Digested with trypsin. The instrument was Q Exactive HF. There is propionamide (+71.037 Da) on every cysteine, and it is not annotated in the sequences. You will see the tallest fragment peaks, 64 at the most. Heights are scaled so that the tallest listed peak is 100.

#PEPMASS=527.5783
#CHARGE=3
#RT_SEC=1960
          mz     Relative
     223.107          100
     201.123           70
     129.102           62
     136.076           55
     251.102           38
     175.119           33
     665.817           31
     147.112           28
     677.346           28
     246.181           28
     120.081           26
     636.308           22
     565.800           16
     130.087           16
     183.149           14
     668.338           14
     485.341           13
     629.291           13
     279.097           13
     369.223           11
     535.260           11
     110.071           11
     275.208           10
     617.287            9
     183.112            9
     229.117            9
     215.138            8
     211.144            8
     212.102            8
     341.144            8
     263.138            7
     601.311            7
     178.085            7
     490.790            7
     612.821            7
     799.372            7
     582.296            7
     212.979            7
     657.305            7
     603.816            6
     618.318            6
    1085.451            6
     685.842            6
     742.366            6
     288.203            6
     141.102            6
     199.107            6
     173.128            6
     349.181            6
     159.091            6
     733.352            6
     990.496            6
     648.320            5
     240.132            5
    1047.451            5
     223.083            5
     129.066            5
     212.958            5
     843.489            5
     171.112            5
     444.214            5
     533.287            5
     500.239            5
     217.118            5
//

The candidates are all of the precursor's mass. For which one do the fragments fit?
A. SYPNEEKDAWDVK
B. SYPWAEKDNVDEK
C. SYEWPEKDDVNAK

The answer is A. Matched b and y ions stand at 8 for A, 4 for B and 3 for C.

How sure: 0.99
Fragment matches: y1-H2O = 129.102, y1-NH3 = 130.087, Imm-Y = 136.076, y1 = 147.112, Imm-W = 159.091, a2 = 223.107, y2 = 246.181, b2 = 251.102, int. PNE = 341.144, y11+++ = 444.214, y10++ = 617.287, y5 = 618.318, y11-NH3++ = 657.305, y11++ = 665.817, y6 = 733.352, y8 = 990.496